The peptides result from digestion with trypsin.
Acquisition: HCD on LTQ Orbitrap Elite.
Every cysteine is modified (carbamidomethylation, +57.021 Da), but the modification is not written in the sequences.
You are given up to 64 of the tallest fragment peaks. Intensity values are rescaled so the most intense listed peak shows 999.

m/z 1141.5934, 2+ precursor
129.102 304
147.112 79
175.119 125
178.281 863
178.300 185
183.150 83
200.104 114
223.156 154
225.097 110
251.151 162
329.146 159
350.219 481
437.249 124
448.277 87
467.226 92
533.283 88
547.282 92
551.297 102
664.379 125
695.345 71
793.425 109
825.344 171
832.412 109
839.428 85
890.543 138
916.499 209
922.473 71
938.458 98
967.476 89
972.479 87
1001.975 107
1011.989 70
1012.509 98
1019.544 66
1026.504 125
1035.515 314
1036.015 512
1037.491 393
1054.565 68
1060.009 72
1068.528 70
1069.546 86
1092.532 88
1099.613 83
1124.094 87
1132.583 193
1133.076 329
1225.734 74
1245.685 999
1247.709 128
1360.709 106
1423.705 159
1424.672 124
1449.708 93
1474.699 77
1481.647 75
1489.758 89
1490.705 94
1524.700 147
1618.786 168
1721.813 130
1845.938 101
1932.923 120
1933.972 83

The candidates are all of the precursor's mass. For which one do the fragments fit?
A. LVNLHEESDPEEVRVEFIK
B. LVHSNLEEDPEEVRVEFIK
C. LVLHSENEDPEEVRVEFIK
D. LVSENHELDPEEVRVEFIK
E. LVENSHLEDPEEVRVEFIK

Candidate B, LVHSNLEEDPEEVRVEFIK. For the b and y ions, the match counts are 10 for A, 19 for B, 12 for C, 10 for D and 12 for E.

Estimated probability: 0.90
Ion assignments: 129.102 y1-H2O; 147.112 y1; 225.097 internal HS; 350.219 b3; 437.249 b4; 533.283 b5-H2O; 551.297 b5; 664.379 b6; 793.425 b7; 890.543 y7; 922.473 b8; 938.458 b16^2; 1011.989 b17^2; 1026.504 y17-H2O^2; 1035.515 y17^2; 1036.015 y17^2 M+1; 1037.491 b9; 1060.009 b18-NH3^2; 1068.528 b18^2; 1132.583 precursor-H2O^2; 1133.076 precursor-NH3^2; 1245.685 y10; 1360.709 y11; 1489.758 y12; 1618.786 y13; 1845.938 y15; 1932.923 y16